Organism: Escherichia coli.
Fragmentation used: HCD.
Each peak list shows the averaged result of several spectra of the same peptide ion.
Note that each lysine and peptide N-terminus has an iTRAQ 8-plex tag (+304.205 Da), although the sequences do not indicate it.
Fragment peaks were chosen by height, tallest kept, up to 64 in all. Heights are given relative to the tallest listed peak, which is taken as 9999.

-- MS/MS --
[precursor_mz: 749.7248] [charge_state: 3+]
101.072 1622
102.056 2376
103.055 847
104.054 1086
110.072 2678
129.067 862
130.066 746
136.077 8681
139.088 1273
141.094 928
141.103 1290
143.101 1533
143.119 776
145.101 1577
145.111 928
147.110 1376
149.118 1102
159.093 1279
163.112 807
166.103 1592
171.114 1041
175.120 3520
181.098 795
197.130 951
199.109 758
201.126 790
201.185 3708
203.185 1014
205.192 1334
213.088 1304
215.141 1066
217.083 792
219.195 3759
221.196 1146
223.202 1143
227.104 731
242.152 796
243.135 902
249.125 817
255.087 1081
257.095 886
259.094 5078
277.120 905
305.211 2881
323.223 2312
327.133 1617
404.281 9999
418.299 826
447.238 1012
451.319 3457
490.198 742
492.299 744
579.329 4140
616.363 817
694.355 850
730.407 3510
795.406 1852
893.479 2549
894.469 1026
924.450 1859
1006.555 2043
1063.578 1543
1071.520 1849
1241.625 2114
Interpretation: VPDNYIGLFETDSGFLR (confidence 0.99)
Modified residues: only the fixed ones
Chemical formula: C96[13C]7H155N24[15N]O31
Calculated monoisotopic mass: 2246.1526 Da
Bonds covered: 13 of 16
Source protein: N-methyl-L-tryptophan oxidase (solA, P40874)
Location: 131-147
Order taken from the database: P2-D3, G14-L16
Labelled peaks: [(102.056, "immonium E"), (136.077, "immonium Y"), (175.120, "y1"), (305.211, "intact tag"), (327.133, "int(PDN)"), (404.281, "b1"), (490.198, "int(PDNY)"), (492.299, "y4"), (579.329, "y5"), (616.363, "b3"), (694.355, "y6"), (730.407, "b4"), (795.406, "y7"), (893.479, "b5"), (894.469, "b5 isotope"), (924.450, "y8"), (1006.555, "b6"), (1063.578, "b7"), (1071.520, "y9"), (1241.625, "y11")]